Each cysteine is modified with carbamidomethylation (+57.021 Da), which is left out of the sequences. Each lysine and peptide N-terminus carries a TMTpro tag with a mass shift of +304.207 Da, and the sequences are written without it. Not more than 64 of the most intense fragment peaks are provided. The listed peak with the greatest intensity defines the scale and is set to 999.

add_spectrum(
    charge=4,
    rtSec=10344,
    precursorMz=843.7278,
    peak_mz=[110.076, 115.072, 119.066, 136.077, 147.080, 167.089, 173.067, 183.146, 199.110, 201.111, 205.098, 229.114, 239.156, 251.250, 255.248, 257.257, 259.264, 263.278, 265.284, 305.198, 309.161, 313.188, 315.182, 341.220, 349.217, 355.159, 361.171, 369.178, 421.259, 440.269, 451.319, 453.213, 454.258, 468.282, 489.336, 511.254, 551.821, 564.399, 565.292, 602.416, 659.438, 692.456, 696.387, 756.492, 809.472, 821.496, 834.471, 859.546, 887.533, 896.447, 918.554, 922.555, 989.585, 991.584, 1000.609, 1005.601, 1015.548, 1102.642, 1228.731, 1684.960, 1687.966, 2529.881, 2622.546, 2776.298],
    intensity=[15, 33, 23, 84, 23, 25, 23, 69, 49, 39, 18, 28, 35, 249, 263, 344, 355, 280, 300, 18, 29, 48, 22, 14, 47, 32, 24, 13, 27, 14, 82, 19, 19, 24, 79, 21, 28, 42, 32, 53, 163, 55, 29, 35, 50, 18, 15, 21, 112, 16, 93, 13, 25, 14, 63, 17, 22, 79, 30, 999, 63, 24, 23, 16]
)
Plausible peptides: {"AILGPMLLDQPLDGVTMSLPSPEQLK": "very high, 99%"}
Calculated monoisotopic mass: 3370.8741 Da
Share of listed intensity explained: 19%
Backbone bonds with an ion: 14 of 25
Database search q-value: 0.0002
Neutral mass: 3370.882 Da
Order taken from the database: A1-I2, L8-D9, Q10-L19
Peaks accounted for: y1 = 451.319 | b2 = 489.336 | y7^2+ = 551.821 | y2 = 564.399 | b3 = 602.416 | b4 = 659.438 | y3 = 692.456 | b5 = 756.492 | y4 = 821.496 | b6 = 887.533 | y5 = 918.554 | b7 = 1000.609 | y6 = 1005.601 | y7 = 1102.642 | b9 = 1228.731

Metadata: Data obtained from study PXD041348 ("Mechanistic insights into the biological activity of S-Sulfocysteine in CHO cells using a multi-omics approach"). Sample organism: Cricetulus griseus. The sample: run type: fraction series; strain: CHO-K1 GS; material: cells; extract: tryptic peptides, high pH reversed-phase fraction; fraction: fraction 4. Proteins were digested with trypsin. Data acquired on timsTOF Pro.